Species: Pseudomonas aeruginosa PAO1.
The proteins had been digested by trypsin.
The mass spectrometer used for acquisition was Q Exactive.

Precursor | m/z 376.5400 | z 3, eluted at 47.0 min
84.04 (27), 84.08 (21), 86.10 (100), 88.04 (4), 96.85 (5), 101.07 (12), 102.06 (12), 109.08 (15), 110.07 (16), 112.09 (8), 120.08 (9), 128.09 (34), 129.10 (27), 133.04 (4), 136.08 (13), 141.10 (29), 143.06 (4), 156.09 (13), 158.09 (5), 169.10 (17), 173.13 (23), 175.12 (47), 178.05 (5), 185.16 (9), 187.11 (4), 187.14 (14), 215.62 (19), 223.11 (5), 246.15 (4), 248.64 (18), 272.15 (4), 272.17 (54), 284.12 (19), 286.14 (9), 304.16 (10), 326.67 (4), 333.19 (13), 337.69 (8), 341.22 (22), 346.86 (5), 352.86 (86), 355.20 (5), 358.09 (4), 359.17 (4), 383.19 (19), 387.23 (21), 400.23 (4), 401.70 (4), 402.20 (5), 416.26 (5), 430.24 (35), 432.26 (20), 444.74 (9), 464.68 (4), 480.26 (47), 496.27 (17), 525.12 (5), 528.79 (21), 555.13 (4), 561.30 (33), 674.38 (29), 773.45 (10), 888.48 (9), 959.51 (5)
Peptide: APADVIEKER
Certainty: 99%
Other contenders: none found
Modifications: none
Formula: C48H82N14O17
Calculated monoisotopic mass: 1126.5982 Da
Bond coverage: 9 of 9
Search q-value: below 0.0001
Protein: Valine--tRNA ligase (valS, Q9HXH0)
Protein positions: 918-927
Neutral mass: 1126.598 Da
Peak annotations:
175.12	y1
304.16	y2
432.26	y3
561.30	y4
674.38	y5
337.69	y5^2+
773.45	y6
387.23	y6^2+
888.48	y7
444.74	y7^2+
959.51	y8
480.26	y8^2+
528.79	y9^2+
352.86	y9^3+
169.10	b2
158.09	y1-NH3
272.15	y4-H2O^2+
141.10	a2
284.12	int PAD
286.14	int ADV
383.19	int PADV
84.04	Imm-E-H2O
84.08	Imm-K-NH3
86.10	Imm-L/I
88.04	Imm-D
102.06	Imm-E
112.09	Imm-R-NH3